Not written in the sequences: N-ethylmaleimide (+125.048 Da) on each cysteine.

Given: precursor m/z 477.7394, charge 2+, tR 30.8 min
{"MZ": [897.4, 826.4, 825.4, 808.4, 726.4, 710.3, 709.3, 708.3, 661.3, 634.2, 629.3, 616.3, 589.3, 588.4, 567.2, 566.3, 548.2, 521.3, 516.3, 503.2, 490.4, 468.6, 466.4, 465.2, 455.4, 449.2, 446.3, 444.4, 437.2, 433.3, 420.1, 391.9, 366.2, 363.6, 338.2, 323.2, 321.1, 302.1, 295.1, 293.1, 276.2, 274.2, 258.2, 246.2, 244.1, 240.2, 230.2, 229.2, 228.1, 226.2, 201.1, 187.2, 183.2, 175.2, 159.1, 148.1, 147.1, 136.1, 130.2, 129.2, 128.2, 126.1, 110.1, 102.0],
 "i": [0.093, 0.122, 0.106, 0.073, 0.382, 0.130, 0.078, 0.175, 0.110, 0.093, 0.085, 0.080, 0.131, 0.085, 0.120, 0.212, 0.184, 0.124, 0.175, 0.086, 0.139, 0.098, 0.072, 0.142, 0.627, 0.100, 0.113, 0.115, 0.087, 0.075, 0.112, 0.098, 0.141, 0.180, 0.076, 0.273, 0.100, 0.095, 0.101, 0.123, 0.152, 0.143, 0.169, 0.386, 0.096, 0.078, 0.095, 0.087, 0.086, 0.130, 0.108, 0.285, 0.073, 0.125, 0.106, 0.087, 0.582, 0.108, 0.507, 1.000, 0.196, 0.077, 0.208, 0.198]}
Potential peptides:
1. CHVTIEK (prob. 0.99)
Formula: C41H67N11O13S
Theoretical neutral mass: 953.4641 Da
Intensity explained: 38%
Bond coverage: 6 of 6
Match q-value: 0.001
Observed mass: 953.464 Da
Residues whose order the peaks leave open: none
Peaks accounted for: 147.1: y1, 276.2: y2, 490.4: y4, 589.3: y5, 726.4: y6, 366.2: b2, 465.2: b3, 566.3: b4, 808.4: b6, 129.2: y1-18, 258.2: y2-18, 548.2: b4-18, 661.3: b5-18, 201.1: a1, 338.2: a2, 437.2: a3, 468.6: precursor-18^2, 110.1: Imm-H

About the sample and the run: Species in the dataset: Homo sapiens and Mus musculus. Experimental condition: extract: in-gel tryptic digest. enzyme=trypsin. Instrument: Orbitrap Fusion Lumos; fragmentation: HCD. Fragment tolerance: 0.5 m/z.